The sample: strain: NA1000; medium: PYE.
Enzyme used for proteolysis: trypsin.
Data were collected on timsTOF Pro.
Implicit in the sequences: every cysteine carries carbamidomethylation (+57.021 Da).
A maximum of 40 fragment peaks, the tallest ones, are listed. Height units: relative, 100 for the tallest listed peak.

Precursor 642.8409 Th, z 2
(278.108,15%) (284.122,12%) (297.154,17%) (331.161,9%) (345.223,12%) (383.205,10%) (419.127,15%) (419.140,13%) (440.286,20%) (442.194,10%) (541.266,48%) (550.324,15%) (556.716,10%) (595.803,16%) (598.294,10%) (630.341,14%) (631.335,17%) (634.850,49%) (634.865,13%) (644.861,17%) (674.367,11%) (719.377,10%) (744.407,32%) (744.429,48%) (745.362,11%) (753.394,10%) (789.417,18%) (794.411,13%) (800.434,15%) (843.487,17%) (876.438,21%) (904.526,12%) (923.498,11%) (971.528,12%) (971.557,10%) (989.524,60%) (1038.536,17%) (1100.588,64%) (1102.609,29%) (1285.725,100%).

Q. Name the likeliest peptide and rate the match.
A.
1) PSEQVLDLLDR, probability 0.99

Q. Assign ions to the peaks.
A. 442.194 (b4) | 541.266 (b5) | 631.335 (y5) | 744.429 (y6) | 843.487 (y7) | 971.557 (y8) | 1100.588 (y9)